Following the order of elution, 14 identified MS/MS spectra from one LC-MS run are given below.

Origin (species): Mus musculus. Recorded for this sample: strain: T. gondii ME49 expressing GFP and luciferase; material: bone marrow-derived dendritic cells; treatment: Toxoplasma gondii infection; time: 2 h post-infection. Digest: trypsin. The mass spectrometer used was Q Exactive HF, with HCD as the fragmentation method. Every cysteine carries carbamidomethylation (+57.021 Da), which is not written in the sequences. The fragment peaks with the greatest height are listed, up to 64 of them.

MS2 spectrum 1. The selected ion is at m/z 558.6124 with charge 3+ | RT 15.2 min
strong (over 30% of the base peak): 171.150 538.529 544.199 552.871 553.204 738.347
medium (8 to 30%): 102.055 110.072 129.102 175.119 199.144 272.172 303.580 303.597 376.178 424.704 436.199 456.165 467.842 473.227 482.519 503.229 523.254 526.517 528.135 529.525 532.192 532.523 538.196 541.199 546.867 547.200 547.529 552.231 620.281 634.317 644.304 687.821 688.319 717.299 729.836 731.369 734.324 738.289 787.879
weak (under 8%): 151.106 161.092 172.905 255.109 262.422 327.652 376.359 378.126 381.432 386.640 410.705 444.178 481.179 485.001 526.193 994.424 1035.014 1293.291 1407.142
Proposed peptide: VVTSNQGSEEQPSRR
Estimated confidence: 0.90
Elemental formula: C66H112N24O27
Calculated mass: 1672.8129 Da
Species: Mus musculus
Precursor neutral mass: 1672.815 Da
Identified fragments: y13^2 (738.347); a2 (171.150); y1 (175.119); b2 (199.144); y13-NH3^2 (729.836); y14^2 (787.879); y12^2 M+1 (688.319); y12^2 (687.821); y9^2 (523.254); y11^2 (644.304); E immonium (102.055)

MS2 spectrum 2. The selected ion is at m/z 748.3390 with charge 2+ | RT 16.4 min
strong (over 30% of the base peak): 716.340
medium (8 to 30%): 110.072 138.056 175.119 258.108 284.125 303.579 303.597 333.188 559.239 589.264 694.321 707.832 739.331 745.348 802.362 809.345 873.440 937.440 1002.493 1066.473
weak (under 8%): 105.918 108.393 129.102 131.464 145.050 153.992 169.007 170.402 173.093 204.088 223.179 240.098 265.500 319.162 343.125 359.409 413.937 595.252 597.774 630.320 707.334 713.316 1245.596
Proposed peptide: ATEQEKDVM[Oxidation]DSAR
Estimated confidence: 0.99
Elemental formula: C58H98N18O26S
Calculated mass: 1494.6620 Da
Species: Mus musculus
Precursor neutral mass: 1494.663 Da
Identified fragments: prec-CH4SO^2 (716.340); prec-H2O^2 (739.331); y3 (333.188); y7 (809.345); y10-NH3^2 (589.264); y8 (937.440); b3-H2O (284.125); y8-CH4SO (873.440); y1 (175.119); y7-CH4SO (745.348); b7 (802.362); y6 (694.321); y9 (1066.473); y9-CH4SO (1002.493); b5 (559.239); y5 (595.252); y10^2 (597.774); y6-CH4SO (630.320); b2 (173.093)

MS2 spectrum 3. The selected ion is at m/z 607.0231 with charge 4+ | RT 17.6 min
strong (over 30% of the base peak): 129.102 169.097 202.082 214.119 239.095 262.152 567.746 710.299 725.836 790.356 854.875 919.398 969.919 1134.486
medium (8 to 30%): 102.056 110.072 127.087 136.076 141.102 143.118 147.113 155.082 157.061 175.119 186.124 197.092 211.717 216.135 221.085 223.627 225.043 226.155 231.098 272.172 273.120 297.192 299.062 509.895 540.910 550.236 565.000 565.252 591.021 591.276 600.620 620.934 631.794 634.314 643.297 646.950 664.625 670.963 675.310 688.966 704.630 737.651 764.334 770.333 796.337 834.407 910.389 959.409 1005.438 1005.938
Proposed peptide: APKPDGPGGGPGGSHM[Oxidation]GGNYGDDRR
Estimated confidence: 0.90
Alternatives: VNSNATEEETSKPCAGDKEDSR with an M+1 precursor, 0.05
Another sequence also explains some of the peaks.
Elemental formula: C98H149N35O36S
Calculated mass: 2424.0625 Da
Precursor neutral mass: 2424.063 Da
Identified fragments for the leading candidate: b2 (169.097); y22^3 (710.299); y1 (175.119); a2 (141.102); y23^4 (565.000); H immonium (110.072); prec-CH4SO^4 M+1 (591.276); Y immonium (136.076); prec-CH4SO^4 (591.021); y23^4 M+1 (565.252); y15^2 (796.337); y3^2 (223.627); y16^3 (550.236); y6-NH3 (764.334); b3 (297.192); b10 (834.407)

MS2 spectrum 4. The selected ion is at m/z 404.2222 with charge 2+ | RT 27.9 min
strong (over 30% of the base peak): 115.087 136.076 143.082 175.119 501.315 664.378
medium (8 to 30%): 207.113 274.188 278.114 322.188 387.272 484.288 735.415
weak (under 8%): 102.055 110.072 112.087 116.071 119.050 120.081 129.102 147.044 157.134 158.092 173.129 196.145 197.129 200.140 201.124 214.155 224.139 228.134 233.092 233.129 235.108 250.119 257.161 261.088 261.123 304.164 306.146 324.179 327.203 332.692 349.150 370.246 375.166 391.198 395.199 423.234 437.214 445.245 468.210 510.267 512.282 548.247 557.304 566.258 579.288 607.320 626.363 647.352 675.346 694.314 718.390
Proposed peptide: TVPSFTR
Estimated confidence: 0.90
Elemental formula: C36H58N10O11
Calculated mass: 806.4287 Da
Precursor neutral mass: 806.430 Da
Identified fragments: y1 (175.119); a2 (173.129); y5 (607.320); y5^2 (304.164); y4 (510.267); y1-NH3 (158.092); F immonium (120.081); b2 (201.124); y3 (423.234); R-NH3 immonium (112.087)
Probably mixed in: AAYNLVR [z=2] - b2 (143.082); y2 (274.188); b3 (306.146); y3 (387.272); y4 (501.315); y5 (664.378); y6 (735.415)

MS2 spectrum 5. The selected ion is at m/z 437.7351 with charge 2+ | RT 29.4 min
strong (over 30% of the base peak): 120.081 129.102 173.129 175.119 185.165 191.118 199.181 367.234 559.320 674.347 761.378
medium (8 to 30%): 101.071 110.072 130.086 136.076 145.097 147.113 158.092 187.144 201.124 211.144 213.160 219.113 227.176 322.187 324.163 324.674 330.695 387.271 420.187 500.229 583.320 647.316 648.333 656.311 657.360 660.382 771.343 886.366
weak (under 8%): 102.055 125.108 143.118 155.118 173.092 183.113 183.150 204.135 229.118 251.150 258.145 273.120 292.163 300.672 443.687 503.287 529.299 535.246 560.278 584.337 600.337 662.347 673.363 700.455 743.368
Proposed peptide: LSDGDLVR
Estimated confidence: 0.99
Elemental formula: C36H63N11O14
Calculated mass: 873.4556 Da
Precursor neutral mass: 873.456 Da
Identified fragments: y1 (175.119); y7 (761.378); y6 (674.347); y5 (559.320); a2 (173.129); b2 (201.124); y3 (387.271); y1-NH3 (158.092); y7-H2O (743.368); b2-H2O (183.113)

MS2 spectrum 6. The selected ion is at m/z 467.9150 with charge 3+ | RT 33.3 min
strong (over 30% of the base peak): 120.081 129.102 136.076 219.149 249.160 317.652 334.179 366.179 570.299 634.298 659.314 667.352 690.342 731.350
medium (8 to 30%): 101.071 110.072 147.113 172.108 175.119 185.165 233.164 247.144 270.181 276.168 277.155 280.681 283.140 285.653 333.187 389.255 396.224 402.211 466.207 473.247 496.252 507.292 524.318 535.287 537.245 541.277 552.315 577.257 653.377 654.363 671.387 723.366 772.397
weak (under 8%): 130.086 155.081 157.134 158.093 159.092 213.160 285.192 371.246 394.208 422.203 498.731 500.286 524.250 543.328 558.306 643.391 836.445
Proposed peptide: FKLPGQPPASM[Oxidation]GR
Estimated confidence: 0.99
Elemental formula: C62H100N18O17S
Calculated mass: 1400.7235 Da
Species: Mus musculus
Precursor neutral mass: 1400.723 Da
Identified fragments: y7^2 (366.179); y6 (634.298); y6-CH4SO (570.299); F immonium (120.081); y7-CH4SO (667.352); y7-CH4SO^2 (334.179); y6^2 (317.652); y7 (731.350); b2 (276.168); b6 (671.387); internal PGQ (283.140); y5 (537.245); b3 (389.255); y5-CH4SO (473.247); Q immonium (101.071); y4 (466.207); b6-NH3 (654.363); y4-CH4SO (402.211); y1 (175.119); b6-H2O (653.377); y6-CH4SO^2 (285.653); internal LPGQ (396.224); b5 (543.328); b3-H2O (371.246); y1-NH3 (158.093); y10-NH3^2 (498.731); a6 (643.391); internal QPPA (394.208)

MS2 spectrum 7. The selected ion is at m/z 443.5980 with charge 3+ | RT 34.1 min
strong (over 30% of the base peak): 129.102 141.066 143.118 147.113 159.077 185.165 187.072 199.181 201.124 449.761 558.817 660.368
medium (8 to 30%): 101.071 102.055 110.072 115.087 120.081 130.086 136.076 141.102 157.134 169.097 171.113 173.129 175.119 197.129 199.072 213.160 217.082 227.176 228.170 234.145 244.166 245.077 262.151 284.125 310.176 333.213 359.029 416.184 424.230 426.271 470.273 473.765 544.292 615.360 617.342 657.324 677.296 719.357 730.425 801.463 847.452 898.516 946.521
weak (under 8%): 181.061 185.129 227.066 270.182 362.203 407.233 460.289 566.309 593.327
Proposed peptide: VIGIVKDEIQSK
Estimated confidence: 0.99
Elemental formula: C59H105N15O19
Calculated mass: 1327.7711 Da
Species: Mus musculus
Precursor neutral mass: 1327.772 Da
Identified fragments: a2 (185.165); y1-H2O (129.102); y1 (147.113); y10^2 (558.817); y6 (719.357); y1-NH3 (130.086); y7 (847.452); y2 (234.145); b2 (213.160); y8^2 (473.765); y7^2 (424.230); y8 (946.521); E immonium (102.055); y11^2 (615.360); Q immonium (101.071); b3 (270.182); y3 (362.203)
Probably mixed in: ADEDPALFHSVK [z=3] - b2 (187.072); y3 (333.213); y4 (470.273); y5 (617.342); y6 (730.425); y7 (801.463); y8 (898.516)

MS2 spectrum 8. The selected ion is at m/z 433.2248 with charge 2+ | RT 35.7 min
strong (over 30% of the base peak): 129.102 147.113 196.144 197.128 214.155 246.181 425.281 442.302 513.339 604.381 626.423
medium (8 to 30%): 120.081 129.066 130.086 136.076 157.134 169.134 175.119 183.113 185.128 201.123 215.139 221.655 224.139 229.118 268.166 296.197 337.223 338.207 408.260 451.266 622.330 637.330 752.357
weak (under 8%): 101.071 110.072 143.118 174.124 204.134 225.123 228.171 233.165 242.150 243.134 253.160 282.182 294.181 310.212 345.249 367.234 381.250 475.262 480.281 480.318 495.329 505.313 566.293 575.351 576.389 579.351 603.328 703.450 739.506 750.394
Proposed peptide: LDADYLR
Estimated confidence: 0.90
Elemental formula: C38H60N10O13
Calculated mass: 864.4341 Da
Species: Mus musculus
Precursor neutral mass: 864.435 Da
Identified fragments: y5 (637.330); y6 (752.357); Y immonium (136.076); y3 (451.266); y1 (175.119); a2 (201.123); b2 (229.118); y4 (566.293)

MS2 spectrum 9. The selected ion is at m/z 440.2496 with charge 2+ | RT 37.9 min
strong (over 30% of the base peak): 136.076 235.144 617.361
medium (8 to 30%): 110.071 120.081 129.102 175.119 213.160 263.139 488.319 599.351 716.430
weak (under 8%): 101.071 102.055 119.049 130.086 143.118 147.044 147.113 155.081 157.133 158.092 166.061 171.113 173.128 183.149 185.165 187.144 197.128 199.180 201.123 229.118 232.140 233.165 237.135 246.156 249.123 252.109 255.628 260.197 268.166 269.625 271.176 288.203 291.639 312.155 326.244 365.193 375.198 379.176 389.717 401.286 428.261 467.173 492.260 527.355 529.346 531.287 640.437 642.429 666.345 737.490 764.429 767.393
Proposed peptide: YVESLLR
Estimated confidence: 0.99
Elemental formula: C40H66N10O12
Calculated mass: 878.4862 Da
Species: Mus musculus
Precursor neutral mass: 878.485 Da
Identified fragments: Y immonium (136.076); y5 (617.361); a2 (235.144); y4 (488.319); y1 (175.119); y6 (716.430); b2 (263.139); y5-H2O (599.351); y2 (288.203); internal SL (201.123); y2-NH3 (271.176); E immonium (102.055); y1-NH3 (158.092); internal SL-CO (173.128); y3 (401.286); internal VE (229.118)

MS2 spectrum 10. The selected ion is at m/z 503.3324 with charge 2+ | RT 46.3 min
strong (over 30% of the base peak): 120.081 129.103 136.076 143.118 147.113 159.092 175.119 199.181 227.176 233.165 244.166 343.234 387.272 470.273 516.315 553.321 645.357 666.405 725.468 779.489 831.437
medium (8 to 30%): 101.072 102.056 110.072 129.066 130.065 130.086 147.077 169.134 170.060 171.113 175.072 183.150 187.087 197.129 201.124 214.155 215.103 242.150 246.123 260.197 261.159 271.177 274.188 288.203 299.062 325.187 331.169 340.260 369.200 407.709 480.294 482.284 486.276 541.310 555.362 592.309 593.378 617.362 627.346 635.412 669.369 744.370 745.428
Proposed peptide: LILLALGHR
Estimated confidence: 0.99
Elemental formula: C47H84N14O10
Calculated mass: 1004.6495 Da
Precursor neutral mass: 1004.650 Da
Identified fragments: y1 (175.119); a2 (199.181); b2 (227.176); y7 (779.489); y5 (553.321); y6 (666.405); H immonium (110.072); internal ALG (242.150); y4 (482.284); y3 (369.200); b3 (340.260)
Probably mixed in: SSWEELVR [z=2] - b2 (175.072); y2 (274.188); y3 (387.272); y4 (516.315); y5 (645.357); y6 (831.437)

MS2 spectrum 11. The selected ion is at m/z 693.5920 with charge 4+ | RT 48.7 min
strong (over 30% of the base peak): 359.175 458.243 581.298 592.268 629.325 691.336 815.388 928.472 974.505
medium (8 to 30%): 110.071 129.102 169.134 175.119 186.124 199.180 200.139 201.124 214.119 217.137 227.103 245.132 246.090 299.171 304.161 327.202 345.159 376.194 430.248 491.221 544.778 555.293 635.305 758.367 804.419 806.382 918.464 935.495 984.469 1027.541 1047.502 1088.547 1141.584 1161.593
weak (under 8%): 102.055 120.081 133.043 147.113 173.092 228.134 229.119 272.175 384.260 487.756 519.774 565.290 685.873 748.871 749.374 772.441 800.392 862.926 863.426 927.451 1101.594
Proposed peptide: VAM[Oxidation]KHPSAVTACNLDLENLVTDSNR
Estimated confidence: 0.99
Elemental formula: C114H191N35O41S2
Calculated mass: 2770.3378 Da
Species: Mus musculus
Precursor neutral mass: 2770.339 Da
Identified fragments: y5 (592.268); y6 (691.336); b15^2 (806.382); y3 (376.194); y8 (918.464); y1 (175.119); y4 (491.221); y7 (804.419); b18^2 (984.469); b11^2 (555.293); internal NLV (327.202); b12^2 (635.305); y9 (1047.502); H immonium (110.071); b16^2 M+1 (863.426); b5-H2O (565.290); b7-H2O (749.374); b16^2 (862.926); b17^2 (927.451); b10^2 (519.774); E immonium (102.055); b14^2 (748.871); C(cam) immonium (133.043)

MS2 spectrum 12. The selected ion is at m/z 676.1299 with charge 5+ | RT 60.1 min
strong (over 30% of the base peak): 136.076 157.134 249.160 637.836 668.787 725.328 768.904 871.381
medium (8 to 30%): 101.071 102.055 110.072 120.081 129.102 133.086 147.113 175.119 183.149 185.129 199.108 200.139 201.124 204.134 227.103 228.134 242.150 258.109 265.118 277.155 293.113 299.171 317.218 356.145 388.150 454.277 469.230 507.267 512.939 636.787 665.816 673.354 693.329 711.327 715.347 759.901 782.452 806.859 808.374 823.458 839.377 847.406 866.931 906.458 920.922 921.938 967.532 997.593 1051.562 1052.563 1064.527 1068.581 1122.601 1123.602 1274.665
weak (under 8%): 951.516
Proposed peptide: KM[Oxidation]GEDM[Oxidation]HTIGFGIYEVPEELTGQTNIHLGK
Estimated confidence: 0.90
Elemental formula: C147H230N38O49S2
Calculated mass: 3375.6115 Da
Precursor neutral mass: 3375.613 Da
Identified fragments: Y immonium (136.076); y14^2 (768.904); b13^2 (725.328); b12^2 (668.787); internal IY-CO (249.160); b15^2 (871.381); internal PEE (356.145); y14^3 (512.939); internal YE (293.113); F immonium (120.081); internal PE (227.103); internal NI-CO (200.139); b14^2 (806.859); internal NI (228.134); E immonium (102.055); y9 (967.532); y2 (204.134); y10 (1068.581); Q immonium (101.071); y1-H2O (129.102); internal PEEL (469.230); y4 (454.277); internal PE-CO (199.108); y3 (317.218); internal IY (277.155); y7 (782.452); H immonium (110.072); b16^2 (920.922); y1 (147.113); y10-NH3 (1051.562); y14-H2O^2 (759.901); internal YE-CO (265.118)

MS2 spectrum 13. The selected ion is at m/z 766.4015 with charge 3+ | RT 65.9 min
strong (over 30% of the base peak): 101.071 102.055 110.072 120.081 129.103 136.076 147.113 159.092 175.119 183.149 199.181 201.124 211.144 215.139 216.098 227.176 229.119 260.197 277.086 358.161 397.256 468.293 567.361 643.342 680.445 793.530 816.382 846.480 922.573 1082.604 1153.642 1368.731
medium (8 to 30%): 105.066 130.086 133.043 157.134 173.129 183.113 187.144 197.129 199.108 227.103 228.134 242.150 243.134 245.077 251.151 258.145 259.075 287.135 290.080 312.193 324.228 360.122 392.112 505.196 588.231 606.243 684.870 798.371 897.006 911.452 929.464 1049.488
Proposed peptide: LDEM[Oxidation]TPLISQACELLVAHLK
Estimated confidence: 0.99
Elemental formula: C100H169N25O32S2
Calculated mass: 2296.1807 Da
Species: Mus musculus
Precursor neutral mass: 2296.183 Da
Identified fragments: y4 (468.293); b2 (229.119); y5 (567.361); internal PL (211.144); y6 (680.445); a2 (201.124); y15^2 (846.480); y3 (397.256); H immonium (110.072); internal SQ (216.098); y9 (1082.604); y1-H2O (129.103); y1 (147.113); Q immonium (101.071); internal PL-CO (183.149); y10 (1153.642); y7 (793.530); internal EL-CO (215.139); y12 (1368.731); b7 (816.382); b3 (358.161); internal LI (227.176); y8 (922.573); E immonium (102.055); internal LI-CO (199.181); internal EM[Oxidation] (277.086); y2 (260.197); C(cam) immonium (133.043); b7-H2O (798.371); internal PLI (324.228); internal HL (251.151); internal EM[Oxidation]-H2O (259.075); y1-NH3 (130.086); b5 (606.243); internal EL (243.134); internal DEM[Oxidation] (392.112); b5-H2O (588.231); internal DE (245.077); y12^2 (684.870); internal CE (290.080); internal SQA (287.135); b4 (505.196); b8 (929.464); internal TP (199.108); b8-H2O (911.452); y16^2 (897.006); internal TPL (312.193)

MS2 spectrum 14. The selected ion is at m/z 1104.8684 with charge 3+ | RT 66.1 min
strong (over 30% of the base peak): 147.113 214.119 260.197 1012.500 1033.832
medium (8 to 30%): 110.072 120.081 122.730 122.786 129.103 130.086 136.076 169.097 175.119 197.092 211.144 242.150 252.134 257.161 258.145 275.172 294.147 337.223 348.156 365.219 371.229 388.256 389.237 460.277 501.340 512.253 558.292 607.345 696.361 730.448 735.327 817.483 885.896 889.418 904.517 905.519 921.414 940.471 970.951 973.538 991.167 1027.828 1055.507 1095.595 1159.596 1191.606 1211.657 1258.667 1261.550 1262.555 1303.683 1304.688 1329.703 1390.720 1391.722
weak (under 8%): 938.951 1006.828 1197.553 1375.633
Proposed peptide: VNPPGIM[Oxidation]SILDDVCATM[Oxidation]HAVGEGADQTLLQK
Estimated confidence: 0.90
Elemental formula: C139H230N38O49S3
Calculated mass: 3311.5836 Da
Species: Mus musculus
Precursor neutral mass: 3311.583 Da
Identified fragments: y29^3 (1033.832); b2 (214.119); y1 (147.113); y11 (1159.596); y1-H2O (129.103); y3 (388.256); y2 (275.172); y2-NH3 (258.145); y12 (1258.667); H immonium (110.072); y6 (730.448); internal PPGI (365.219); y9 (973.538); y1-NH3 (130.086); y3-NH3 (371.229); b13-CH4SO (1303.683); y2-H2O (257.161); b2-NH3 (197.092); y13 (1329.703); internal PPG (252.134); y4 (501.340); internal PPGIM[Oxidation] (512.253); b3-NH3 (294.147); internal IM[Oxidation]S (348.156)